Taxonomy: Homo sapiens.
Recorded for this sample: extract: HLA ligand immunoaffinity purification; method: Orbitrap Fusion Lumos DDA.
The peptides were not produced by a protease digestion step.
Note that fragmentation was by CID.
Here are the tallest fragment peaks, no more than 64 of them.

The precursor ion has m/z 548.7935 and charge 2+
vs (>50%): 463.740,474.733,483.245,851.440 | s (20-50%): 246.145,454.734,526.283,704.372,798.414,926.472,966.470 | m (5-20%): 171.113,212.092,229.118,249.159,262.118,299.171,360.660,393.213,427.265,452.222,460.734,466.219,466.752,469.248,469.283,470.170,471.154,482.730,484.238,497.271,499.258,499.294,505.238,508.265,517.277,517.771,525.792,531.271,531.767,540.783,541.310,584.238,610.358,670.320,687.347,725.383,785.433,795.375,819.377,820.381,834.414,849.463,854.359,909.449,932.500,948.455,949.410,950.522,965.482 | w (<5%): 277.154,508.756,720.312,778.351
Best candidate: VAQKNYFNI
Match confidence: high, 99%
Modified residues: none | Molecular formula: C51H77N13O14 | Calculated monoisotopic mass: 1095.5713 Da | Bonds covered: 8 of 8 | Source protein: F-box only protein 25 (FBXO25, Q8TCJ0) | Position in protein: 143-151 | Species: Homo sapiens | Measured neutral mass: 1095.572 Da | Order taken from the database: none
Ion assignments:
246.145  y(2)
393.213  y(3)
670.320  y(5)
798.414  y(6)
926.472  y(7)
463.740  y(7)++
499.258  y(8)++
171.113  b(2)
299.171  b(3)
427.265  b(4)
541.310  b(5)
704.372  b(6)
851.440  b(7)
965.482  b(8)
483.245  b(8)++
229.118  y(2)-NH3
909.449  y(7)-NH3
687.347  b(6)-NH3
834.414  b(7)-NH3
948.455  b(8)-NH3
474.733  b(8)-NH3++
262.118  int. FN